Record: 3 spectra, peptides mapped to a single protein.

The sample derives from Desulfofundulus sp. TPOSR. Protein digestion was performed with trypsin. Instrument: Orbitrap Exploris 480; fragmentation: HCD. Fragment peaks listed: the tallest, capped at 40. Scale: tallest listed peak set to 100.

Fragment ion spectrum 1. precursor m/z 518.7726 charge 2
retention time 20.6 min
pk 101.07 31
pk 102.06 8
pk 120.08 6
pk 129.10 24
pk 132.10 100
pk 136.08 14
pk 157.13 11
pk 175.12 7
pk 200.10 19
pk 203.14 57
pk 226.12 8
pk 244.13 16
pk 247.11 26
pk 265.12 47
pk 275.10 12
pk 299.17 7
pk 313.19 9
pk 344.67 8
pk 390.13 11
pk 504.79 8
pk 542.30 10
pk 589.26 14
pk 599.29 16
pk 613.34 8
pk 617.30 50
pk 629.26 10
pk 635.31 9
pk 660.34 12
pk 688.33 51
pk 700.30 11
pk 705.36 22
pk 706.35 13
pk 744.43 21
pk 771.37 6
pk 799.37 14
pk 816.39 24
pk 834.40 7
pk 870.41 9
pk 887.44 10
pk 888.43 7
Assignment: EYDKVAQAL
P(correct): 99%
Matched peaks:
pk 101.07 31 Q immonium
pk 102.06 8 a(1)
pk 120.08 6 unassigned
pk 129.10 24 unassigned
pk 132.10 100 y(1)
pk 136.08 14 Y immonium
pk 157.13 11 unassigned
pk 175.12 7 unassigned
pk 200.10 19 AQ internal
pk 203.14 57 y(2)
pk 226.12 8 unassigned
pk 244.13 16 DK internal
pk 247.11 26 unassigned
pk 265.12 47 a(2)
pk 275.10 12 b(2)-H2O
pk 299.17 7 VAQ internal
pk 313.19 9 y(3)-H2O
pk 344.67 8 b(6)-H2O(2+)
pk 390.13 11 b(3)-H2O
pk 504.79 8 unassigned
pk 542.30 10 unassigned
pk 589.26 14 unassigned
pk 599.29 16 unassigned
pk 613.34 8 unassigned
pk 617.30 50 b(5)-H2O
pk 629.26 10 unassigned
pk 635.31 9 b(5)
pk 660.34 12 unassigned
pk 688.33 51 b(6)-H2O
pk 700.30 11 unassigned
pk 705.36 22 unassigned
pk 706.35 13 b(6)
pk 744.43 21 y(7)
pk 771.37 6 unassigned
pk 799.37 14 unassigned
pk 816.39 24 b(7)-H2O
pk 834.40 7 b(7)
pk 870.41 9 unassigned
pk 887.44 10 b(8)-H2O
pk 888.43 7 unassigned

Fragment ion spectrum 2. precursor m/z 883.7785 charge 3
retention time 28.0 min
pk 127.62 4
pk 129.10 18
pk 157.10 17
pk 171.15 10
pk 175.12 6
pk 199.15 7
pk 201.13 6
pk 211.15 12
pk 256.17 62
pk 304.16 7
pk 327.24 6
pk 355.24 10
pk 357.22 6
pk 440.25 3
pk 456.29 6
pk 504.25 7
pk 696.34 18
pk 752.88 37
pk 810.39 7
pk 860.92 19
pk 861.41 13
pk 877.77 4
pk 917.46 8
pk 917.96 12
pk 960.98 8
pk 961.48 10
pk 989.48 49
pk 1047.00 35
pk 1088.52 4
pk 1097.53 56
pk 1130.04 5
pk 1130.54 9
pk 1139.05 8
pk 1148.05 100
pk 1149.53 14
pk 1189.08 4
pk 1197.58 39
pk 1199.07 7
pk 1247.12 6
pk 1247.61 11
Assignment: GVVVTTDGSITDIPRENYVEAEER
P(correct): 99%
Matched peaks:
pk 127.62 4 unassigned
pk 129.10 18 a(2)
pk 157.10 17 b(2)
pk 171.15 10 VV-CO internal
pk 175.12 6 y(1)
pk 199.15 7 VV internal
pk 201.13 6 VT internal
pk 211.15 12 IP internal
pk 256.17 62 b(3)
pk 304.16 7 y(2)
pk 327.24 6 a(4)
pk 355.24 10 b(4)
pk 357.22 6 unassigned
pk 440.25 3 unassigned
pk 456.29 6 b(5)
pk 504.25 7 y(4)
pk 696.34 18 y(11)(2+)
pk 752.88 37 y(12)(2+)
pk 810.39 7 y(13)(2+)
pk 860.92 19 y(14)(2+)
pk 861.41 13 unassigned
pk 877.77 4 precursor-H2O(3+)
pk 917.46 8 y(15)(2+)
pk 917.96 12 y(15)(2+) M+1
pk 960.98 8 y(16)(2+)
pk 961.48 10 y(16)(2+) M+1
pk 989.48 49 y(17)(2+)
pk 1047.00 35 y(18)(2+)
pk 1088.52 4 y(19)-H2O(2+)
pk 1097.53 56 y(19)(2+)
pk 1130.04 5 unassigned
pk 1130.54 9 unassigned
pk 1139.05 8 y(20)-H2O(2+)
pk 1148.05 100 y(20)(2+)
pk 1149.53 14 unassigned
pk 1189.08 4 unassigned
pk 1197.58 39 y(21)(2+)
pk 1199.07 7 unassigned
pk 1247.12 6 y(22)(2+)
pk 1247.61 11 unassigned

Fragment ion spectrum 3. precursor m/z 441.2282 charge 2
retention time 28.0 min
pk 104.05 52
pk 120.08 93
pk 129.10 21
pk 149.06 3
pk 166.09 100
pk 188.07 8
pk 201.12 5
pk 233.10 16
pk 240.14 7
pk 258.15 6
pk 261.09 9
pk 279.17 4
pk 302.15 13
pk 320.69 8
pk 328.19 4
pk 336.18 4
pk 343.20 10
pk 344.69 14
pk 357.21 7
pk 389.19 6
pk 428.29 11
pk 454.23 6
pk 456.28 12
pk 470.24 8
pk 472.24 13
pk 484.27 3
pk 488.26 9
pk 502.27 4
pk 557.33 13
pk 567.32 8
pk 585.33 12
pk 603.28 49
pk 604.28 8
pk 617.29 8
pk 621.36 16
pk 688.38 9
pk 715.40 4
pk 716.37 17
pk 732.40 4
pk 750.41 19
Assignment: MEKVDIF
P(correct): 99%
Matched peaks:
pk 104.05 52 M immonium
pk 120.08 93 F immonium
pk 129.10 21 unassigned
pk 149.06 3 unassigned
pk 166.09 100 y(1)
pk 188.07 8 unassigned
pk 201.12 5 unassigned
pk 233.10 16 a(2)
pk 240.14 7 EK-H2O internal
pk 258.15 6 EK internal
pk 261.09 9 b(2)
pk 279.17 4 y(2)
pk 302.15 13 b(5)(2+)
pk 320.69 8 unassigned
pk 328.19 4 VDI internal
pk 336.18 4 unassigned
pk 343.20 10 KVD internal
pk 344.69 14 unassigned
pk 357.21 7 EKV internal
pk 389.19 6 b(3)
pk 428.29 11 unassigned
pk 454.23 6 unassigned
pk 456.28 12 KVDI internal
pk 470.24 8 b(4)-H2O
pk 472.24 13 EKVD internal
pk 484.27 3 unassigned
pk 488.26 9 b(4)
pk 502.27 4 unassigned
pk 557.33 13 unassigned
pk 567.32 8 unassigned
pk 585.33 12 unassigned
pk 603.28 49 b(5)
pk 604.28 8 unassigned
pk 617.29 8 unassigned
pk 621.36 16 y(5)
pk 688.38 9 a(6)
pk 715.40 4 unassigned
pk 716.37 17 b(6)
pk 732.40 4 y(6)-H2O
pk 750.41 19 y(6)

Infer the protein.
Stage IV sporulation protein A (SAMN02745219_02031, A0A1M6HIP2, Desulfofundulus thermosubterraneus).

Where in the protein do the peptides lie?
MEKVDIF (1-7), GVVVTTDGSITDIPRENYVEAEER (148-171), EYDKVAQAL (349-357).

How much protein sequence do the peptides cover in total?
Coverage: 40 of 492 residues, 8%.